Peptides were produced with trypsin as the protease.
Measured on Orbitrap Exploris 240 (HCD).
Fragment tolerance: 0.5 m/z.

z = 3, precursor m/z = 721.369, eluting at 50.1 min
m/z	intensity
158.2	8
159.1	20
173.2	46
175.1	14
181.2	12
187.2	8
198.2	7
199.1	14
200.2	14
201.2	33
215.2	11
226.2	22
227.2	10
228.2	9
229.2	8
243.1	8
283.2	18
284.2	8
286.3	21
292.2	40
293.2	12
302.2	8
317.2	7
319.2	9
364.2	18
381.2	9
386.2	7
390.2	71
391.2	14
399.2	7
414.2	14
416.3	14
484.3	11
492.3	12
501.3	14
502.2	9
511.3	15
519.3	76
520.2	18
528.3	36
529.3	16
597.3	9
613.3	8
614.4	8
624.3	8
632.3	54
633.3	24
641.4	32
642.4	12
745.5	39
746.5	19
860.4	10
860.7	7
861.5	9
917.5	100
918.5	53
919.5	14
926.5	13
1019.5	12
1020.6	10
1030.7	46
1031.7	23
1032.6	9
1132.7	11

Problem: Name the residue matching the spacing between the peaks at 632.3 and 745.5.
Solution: The observed gap, 113.2, agrees with the residue mass of leucine or isoleucine (L/I), 113.1.

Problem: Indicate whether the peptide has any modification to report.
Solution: No, none to report.

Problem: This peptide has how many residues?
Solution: 20 amino acid residues.

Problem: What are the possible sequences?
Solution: SLYQPQGMNILGDLIEGTGR (99%)

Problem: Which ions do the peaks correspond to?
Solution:
y1 175.1
y4 390.2
y5 519.3
y6 632.3
y7 745.5
y8 860.4
y9 917.5
y10 1030.7
b2 201.2
b3 364.2
b4 492.3
b9 1019.5
b10 1132.7
y1-NH3 158.2
y5-H2O 501.3
a2 173.2
y4 13C 391.2
y5 13C 520.2
y6 13C 633.3
y9 13C 918.5
y10 13C 1031.7

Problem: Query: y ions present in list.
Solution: y1, y4, y5, y6, y7, y8, y9 and y10.

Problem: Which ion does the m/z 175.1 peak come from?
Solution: m/z 175.1 = y1; the last residue (R), charge 1+.